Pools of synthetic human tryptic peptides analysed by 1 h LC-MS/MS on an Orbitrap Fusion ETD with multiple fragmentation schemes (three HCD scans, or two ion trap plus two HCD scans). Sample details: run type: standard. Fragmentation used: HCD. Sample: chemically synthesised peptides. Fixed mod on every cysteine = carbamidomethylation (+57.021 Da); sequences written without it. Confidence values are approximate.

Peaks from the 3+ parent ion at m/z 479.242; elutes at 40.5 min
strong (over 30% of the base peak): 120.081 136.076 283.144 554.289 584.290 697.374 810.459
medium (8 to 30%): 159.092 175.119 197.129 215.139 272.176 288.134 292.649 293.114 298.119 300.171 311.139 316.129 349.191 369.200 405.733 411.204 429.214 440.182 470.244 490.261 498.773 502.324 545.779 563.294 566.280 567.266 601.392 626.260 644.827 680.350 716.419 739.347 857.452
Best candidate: FYEWLINTGHR
Reliability: 0.99
Modifications: none
Intensity explained: 88%
Bond coverage: 9 of 10
Stretches of unproven order: G9-H10
Peak assignments: 120.08 = imm. F, 136.08 = imm. Y, 159.09 = imm. W, 175.12 = y1, 272.18 = internal WL-CO, 283.14 = a2, 288.13 = internal EW-CO, 292.65 = y5++, 293.11 = internal YE, 298.12 = internal EW-H2O, 300.17 = internal WL, 311.14 = b2, 316.13 = internal EW, 349.19 = y6++, 369.20 = y3, 405.73 = y7++, 411.20 = internal EWL-H2O, 429.21 = internal EWL, 440.18 = b3, 470.24 = y4, 490.26 = y8-NH3++, 498.77 = y8++, 554.29 = y9-H2O++, 563.29 = y9++, 566.28 = y5-H2O, 567.27 = y5-NH3, 584.29 = y5, 626.26 = b4, 644.83 = y10++, 680.35 = y6-NH3, 697.37 = y6, 739.35 = b5, 810.46 = y7